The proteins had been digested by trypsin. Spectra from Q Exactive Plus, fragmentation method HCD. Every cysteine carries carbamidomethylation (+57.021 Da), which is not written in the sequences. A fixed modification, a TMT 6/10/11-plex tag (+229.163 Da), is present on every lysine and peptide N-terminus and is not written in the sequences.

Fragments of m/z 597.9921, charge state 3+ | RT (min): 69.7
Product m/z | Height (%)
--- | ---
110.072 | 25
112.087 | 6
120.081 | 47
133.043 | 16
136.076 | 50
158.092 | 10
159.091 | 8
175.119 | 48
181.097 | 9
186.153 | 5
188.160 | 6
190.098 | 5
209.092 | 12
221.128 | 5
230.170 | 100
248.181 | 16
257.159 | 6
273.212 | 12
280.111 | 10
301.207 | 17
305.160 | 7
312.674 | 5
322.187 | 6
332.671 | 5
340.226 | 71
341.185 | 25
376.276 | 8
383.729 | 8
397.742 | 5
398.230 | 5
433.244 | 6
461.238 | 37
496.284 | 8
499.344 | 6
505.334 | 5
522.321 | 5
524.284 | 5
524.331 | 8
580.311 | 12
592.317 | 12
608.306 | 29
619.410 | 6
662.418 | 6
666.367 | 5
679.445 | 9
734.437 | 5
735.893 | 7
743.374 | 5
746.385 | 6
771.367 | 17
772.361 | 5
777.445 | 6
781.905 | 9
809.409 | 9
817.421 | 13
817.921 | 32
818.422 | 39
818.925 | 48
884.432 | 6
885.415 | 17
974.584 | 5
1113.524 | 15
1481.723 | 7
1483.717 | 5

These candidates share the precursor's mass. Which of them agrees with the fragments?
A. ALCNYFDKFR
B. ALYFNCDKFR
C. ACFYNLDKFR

C
b and y ions with a match: 9 for A, 10 for B and 14 for C.

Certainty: 99%
Assignments:
112.087,R-NH3 immonium
120.081,F immonium
133.043,C(cam) immonium
136.076,Y immonium
158.092,y1-NH3
175.119,y1
230.170,intact tag
273.212,a1
301.207,b1
305.160,y2-NH3
322.187,y2
340.226,y3²⁺
397.742,y4²⁺
433.244,a2
461.238,b2
505.334,internal-KF
580.311,a3
592.317,prec-NH3³⁺
608.306,b3
662.418,y3-NH3
666.367,y8²⁺
679.445,y3
735.893,b8²⁺
743.374,a4
746.385,y9²⁺
771.367,b4
777.445,y4-NH3
885.415,b5
1113.524,b7